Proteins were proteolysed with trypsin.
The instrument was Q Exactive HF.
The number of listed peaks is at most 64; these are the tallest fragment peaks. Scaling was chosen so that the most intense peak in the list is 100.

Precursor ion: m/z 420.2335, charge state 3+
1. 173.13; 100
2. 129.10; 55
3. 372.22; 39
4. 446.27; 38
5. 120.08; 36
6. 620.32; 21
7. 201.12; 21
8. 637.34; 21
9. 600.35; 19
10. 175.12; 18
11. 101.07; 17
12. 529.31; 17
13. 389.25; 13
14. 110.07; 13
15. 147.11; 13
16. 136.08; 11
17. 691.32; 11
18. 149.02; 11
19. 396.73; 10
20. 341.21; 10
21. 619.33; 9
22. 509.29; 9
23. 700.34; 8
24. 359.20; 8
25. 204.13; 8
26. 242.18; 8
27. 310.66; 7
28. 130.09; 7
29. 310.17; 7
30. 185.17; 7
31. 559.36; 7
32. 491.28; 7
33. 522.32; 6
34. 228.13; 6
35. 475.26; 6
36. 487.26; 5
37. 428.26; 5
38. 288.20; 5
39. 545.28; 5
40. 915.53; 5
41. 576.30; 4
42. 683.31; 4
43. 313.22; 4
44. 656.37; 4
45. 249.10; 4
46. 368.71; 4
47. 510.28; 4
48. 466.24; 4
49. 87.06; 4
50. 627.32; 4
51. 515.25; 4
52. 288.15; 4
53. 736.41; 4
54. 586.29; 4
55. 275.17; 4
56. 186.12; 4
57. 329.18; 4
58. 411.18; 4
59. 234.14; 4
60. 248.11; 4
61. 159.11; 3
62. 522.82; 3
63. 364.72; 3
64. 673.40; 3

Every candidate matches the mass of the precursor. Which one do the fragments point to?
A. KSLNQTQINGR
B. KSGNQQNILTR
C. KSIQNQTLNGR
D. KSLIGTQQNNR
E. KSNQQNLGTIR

Answer E: KSNQQNLGTIR. Number of matched b and y ions: 1 for A, 2 for B, 1 for C, 2 for D and 8 for E.

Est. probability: 99%
Ions assigned: 372.22 [y3-NH3], 446.27 [y4], 175.12 [y1], 101.07 [imm(Q)], 389.25 [y3], 700.34 [b6], 559.36 [y5], 428.26 [y4-H2O], 288.20 [y2], 683.31 [b6-NH3], 656.37 [y6-NH3], 87.06 [imm(N)], 586.29 [b5], 186.12 [y3-H2O^2], 673.40 [y6]